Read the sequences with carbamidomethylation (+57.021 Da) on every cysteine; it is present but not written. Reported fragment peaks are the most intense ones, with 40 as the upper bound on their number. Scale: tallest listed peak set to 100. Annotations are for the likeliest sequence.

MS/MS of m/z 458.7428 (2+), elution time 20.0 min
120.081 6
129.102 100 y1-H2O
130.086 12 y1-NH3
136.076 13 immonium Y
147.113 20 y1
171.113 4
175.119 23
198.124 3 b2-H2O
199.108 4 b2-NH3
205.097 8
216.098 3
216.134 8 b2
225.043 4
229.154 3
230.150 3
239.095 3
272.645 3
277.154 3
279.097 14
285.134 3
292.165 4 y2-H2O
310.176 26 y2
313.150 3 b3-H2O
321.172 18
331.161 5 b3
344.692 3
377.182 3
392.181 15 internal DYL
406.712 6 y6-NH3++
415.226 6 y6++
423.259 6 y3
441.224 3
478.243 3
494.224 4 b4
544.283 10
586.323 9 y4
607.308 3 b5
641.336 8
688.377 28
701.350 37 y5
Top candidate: SKDYLYK
Certainty: 0.99
Other possibilities: none
PTMs: none; Matched intensity: 65%; Order taken from the database: none

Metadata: Sample origin: Phaffia rhodozyma. Sample details: strain: CBS 6938; genotype: wild type; material: cells; time: 12 h culture; extract: K-ε-GG ubiquitin remnant peptide enrichment. enzyme=trypsin. The fragmentation method was HCD, and the measurements were made on Q Exactive HF-X.